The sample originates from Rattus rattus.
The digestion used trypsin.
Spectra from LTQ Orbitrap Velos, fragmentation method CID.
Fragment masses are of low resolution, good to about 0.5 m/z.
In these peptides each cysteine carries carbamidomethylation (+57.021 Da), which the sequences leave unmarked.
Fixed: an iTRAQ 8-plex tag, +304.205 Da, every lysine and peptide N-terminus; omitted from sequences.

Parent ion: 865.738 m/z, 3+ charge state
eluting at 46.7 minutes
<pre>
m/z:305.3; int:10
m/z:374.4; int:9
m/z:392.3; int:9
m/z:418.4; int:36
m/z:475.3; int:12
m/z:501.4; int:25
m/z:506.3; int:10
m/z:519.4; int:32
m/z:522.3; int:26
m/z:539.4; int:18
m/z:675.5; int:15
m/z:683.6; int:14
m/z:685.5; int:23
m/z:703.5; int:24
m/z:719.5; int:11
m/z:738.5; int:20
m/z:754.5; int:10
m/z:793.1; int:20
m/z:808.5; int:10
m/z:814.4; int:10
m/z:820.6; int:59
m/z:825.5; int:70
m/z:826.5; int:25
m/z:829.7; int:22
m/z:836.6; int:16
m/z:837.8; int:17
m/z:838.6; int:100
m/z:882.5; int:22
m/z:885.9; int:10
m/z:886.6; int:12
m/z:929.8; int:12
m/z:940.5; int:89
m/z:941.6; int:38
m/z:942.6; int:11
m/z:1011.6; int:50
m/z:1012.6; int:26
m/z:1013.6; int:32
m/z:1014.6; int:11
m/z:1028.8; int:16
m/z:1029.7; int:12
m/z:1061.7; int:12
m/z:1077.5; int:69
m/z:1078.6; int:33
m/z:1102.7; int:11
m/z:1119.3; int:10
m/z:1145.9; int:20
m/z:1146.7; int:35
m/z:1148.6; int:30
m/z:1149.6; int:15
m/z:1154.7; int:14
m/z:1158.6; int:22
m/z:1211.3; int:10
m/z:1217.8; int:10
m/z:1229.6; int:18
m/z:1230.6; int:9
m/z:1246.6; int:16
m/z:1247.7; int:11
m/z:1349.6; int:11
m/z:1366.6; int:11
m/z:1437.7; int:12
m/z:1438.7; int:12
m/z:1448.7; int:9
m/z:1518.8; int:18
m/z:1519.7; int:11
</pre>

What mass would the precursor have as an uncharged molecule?
The value is 2594.192 Da, the product of (m/z − 1.00728) and 3.

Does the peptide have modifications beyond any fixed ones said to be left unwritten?
Yes. Modification(s): dioxidation on W10.

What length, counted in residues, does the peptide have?
The peptide has 20 residues.

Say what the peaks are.
522.3 = y4; 738.5 = y6; 825.5 = y7; 940.5 = y8; 1077.5 = y9; 1148.6 = y10; 1366.6 = y11; 1437.7 = y12; 719.5 = y12(2+); 793.1 = y13(2+); 1102.7 = y19(2+); 392.3 = b1; 539.4 = b2; 754.5 = b5; 882.5 = b6; 1011.6 = b7; 1158.6 = b8; 1229.6 = b9; 1518.8 = b11; 885.9 = b13(2+); 929.8 = b14(2+); 1119.3 = b17(2+); 1154.7 = b18(2+); 1211.3 = b19(2+); 1349.6 = y11-NH3; 826.5 = y7 isotope; 941.6 = y8 isotope; 1012.6 = b7 isotope; 1078.6 = y9 isotope; 1149.6 = y10 isotope; 1230.6 = b9 isotope; 1438.7 = y12 isotope; 1519.7 = b11 isotope

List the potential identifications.
SFGSAQEFAW[Dioxidation]AHDSSEYAIR
Estimated probability: 0.90

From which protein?
Coatomer subunit beta' (Copb2, O35142, Rattus norvegicus), residues 387 to 406.